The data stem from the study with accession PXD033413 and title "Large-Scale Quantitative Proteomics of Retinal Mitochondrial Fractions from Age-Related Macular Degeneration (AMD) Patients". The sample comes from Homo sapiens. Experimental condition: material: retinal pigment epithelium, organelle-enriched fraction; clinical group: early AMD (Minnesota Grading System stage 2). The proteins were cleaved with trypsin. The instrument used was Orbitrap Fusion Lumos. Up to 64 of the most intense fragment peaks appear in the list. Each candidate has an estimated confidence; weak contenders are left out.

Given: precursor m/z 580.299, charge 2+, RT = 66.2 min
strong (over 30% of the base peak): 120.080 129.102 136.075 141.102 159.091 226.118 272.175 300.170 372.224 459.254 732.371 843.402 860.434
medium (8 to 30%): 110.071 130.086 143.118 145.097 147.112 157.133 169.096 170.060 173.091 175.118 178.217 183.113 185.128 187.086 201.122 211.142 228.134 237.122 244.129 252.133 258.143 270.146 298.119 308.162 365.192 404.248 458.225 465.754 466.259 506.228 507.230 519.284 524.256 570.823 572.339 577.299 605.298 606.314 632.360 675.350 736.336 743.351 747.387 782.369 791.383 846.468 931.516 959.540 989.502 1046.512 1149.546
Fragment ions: 129.102 is y(1)-H2O, 130.086 is y(1)-NH3, 147.112 is y(1), 159.091 is immonium W, 258.143 is y(2)-NH3, 272.175 is a(2), 300.170 is b(2), 372.224 is y(3), 459.254 is y(4), 572.339 is y(5), 732.371 is y(6), 843.402 is y(7)-NH3, 860.434 is y(7), 1046.512 is y(8)
Likeliest peptide: IWQC[Carbamidomethyl]LSPQK
Estimated probability: 0.99
PTMs: carbamidomethylation on C4
Chemical formula: C52H82N14O14S
Bonds covered: 7 of 8
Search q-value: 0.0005
From protein: RPE-retinal G protein-coupled receptor (RGR, P47804)
Precursor neutral mass: 1158.583 Da
Order not fixed by the main ion series: P7-Q8